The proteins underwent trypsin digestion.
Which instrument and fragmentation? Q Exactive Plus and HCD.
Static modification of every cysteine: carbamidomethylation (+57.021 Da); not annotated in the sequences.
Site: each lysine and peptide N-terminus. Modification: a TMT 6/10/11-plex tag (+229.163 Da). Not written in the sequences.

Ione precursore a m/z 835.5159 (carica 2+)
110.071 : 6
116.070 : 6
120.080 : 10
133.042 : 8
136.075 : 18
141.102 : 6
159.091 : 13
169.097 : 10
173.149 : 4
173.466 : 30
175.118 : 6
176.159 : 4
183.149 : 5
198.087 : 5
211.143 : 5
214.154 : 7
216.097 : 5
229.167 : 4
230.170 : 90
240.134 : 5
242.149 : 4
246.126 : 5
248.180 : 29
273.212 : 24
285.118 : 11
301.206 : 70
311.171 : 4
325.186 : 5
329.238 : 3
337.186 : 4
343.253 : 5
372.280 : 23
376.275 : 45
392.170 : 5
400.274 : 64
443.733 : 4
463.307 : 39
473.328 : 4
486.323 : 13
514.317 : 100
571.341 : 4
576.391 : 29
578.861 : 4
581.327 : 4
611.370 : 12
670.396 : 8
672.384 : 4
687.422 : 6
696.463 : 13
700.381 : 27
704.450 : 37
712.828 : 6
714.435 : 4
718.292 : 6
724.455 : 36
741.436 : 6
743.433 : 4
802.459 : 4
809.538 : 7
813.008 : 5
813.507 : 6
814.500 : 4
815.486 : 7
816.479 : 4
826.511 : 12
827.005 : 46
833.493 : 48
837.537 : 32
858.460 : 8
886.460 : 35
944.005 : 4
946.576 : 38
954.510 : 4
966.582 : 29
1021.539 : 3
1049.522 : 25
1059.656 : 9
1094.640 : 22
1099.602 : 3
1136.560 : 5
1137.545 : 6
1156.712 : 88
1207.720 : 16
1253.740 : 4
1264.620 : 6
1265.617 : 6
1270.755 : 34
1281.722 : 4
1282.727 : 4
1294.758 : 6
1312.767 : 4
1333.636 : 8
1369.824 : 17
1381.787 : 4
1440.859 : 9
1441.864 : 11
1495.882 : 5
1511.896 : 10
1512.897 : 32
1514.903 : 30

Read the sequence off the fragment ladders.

Neutral mass 1669.017 Da (precursor m/z 835.5159, 2+).

y series (read from the C-terminus; start 19.018, water plus a proton):
y1 376.275: +357.257 = K(+229.16)
y2 463.307: +87.032 = S
y3 576.391: +113.084 = L/I
y4 704.450: +128.059 = Q
y5 833.493: +129.043 = E
y6 946.576: +113.083 = L/I
y7 1059.656: +113.080 = L/I
y8 1156.712: +97.056 = P
y9 1270.755: +114.043 = N
y10 1369.824: +99.069 = V
Spacing between the final y ion and MH+: 300.20 = A with the terminal +229.16

b series, N-terminal residue first, counted from a proton (1.007):
b1 301.206: +300.199 = A with the terminal +229.16
b2 400.274: +99.068 = V
b3 514.317: +114.043 = N
b4 611.370: +97.053 = P
b5 724.455: +113.085 = L/I
b6 837.537: +113.082 = L/I
b7 966.582: +129.045 = E
b8 1094.640: +128.058 = Q
b9 1207.720: +113.080 = L/I
b10 1294.758: +87.038 = S
The gap from the last b ion to the whole peptide (MH+, less water) is 357.26, which corresponds to K(+229.16)

Peptide: AVNPLLEQLSK | calculated mass: 1669.018 Da. Note that the steps do not separate L from I.

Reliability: near certain
Annotated peaks: {"int(PL-CO)": 183.149, "int(PL)": 211.143, "int(QL-CO)": 214.154, "whole tag": 230.170, "int(QL)": 242.149, "a1": 273.212, "b1": 301.206, "int(VNP)": 311.171, "int(NPL)": 325.186, "a2": 372.280, "y1": 376.275, "b2": 400.274, "y2": 463.307, "a3": 486.323, "b3": 514.317, "y3": 576.391, "y8(2+)": 578.861, "int(PLLEQ)": 581.327, "b4": 611.370, "y4-NH3": 687.422, "a5": 696.463, "y4": 704.450, "b5": 724.455, "a6": 809.538, "y5-H2O": 815.486, "parent-H2O(2+)": 826.511, "parent-NH3(2+)": 827.005, "y5": 833.493, "b6": 837.537, "y6": 946.576, "b7": 966.582, "y7": 1059.656, "b8": 1094.640, "y8": 1156.712, "b9": 1207.720, "y9-NH3": 1253.740, "y9": 1270.755, "b10": 1294.758, "y10": 1369.824}